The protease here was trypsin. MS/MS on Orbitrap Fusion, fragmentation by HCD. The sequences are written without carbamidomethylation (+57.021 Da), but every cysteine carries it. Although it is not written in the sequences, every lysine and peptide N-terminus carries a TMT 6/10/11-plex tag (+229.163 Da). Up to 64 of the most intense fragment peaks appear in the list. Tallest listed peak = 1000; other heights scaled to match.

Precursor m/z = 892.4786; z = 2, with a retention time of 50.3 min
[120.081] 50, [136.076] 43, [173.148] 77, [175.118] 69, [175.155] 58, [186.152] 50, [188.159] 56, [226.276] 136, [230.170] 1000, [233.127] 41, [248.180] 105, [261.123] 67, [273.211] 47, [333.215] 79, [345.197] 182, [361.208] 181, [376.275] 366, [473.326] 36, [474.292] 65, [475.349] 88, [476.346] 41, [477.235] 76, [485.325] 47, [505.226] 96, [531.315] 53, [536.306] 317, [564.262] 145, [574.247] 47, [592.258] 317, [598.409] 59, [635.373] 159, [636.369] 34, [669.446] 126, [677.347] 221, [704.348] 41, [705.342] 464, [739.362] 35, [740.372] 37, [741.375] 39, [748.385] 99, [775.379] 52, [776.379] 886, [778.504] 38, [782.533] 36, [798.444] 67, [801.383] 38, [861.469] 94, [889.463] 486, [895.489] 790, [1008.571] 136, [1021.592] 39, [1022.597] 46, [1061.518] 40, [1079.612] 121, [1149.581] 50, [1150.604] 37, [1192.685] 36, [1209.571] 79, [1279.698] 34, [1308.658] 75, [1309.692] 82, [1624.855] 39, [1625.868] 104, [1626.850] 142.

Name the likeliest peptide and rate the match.
1) DCSIALPYVCK, probability 0.99

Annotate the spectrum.
y1 +K: 376.275
y2 +C: 536.306
y3 +V: 635.373
y5 +PY: 895.489
y6 +L: 1008.571
y7 +A: 1079.612
y8 +I: 1192.685
b1 +D: 345.197
b2 +C: 505.226
b3 +S: 592.258
b4 +I: 705.342
b5 +A: 776.379
b6 +L: 889.463
b8 +PY: 1149.581
b3-18: 574.247
a2: 477.235
a3: 564.262
a4: 677.347
a5: 748.385
a6: 861.469
internal PY-28: 233.127
internal PY: 261.123
imm(Y): 136.076
intact tag: 230.170

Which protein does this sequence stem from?
C-type mannose receptor 2 (MRC2, Q9UBG0), residues 350 to 360.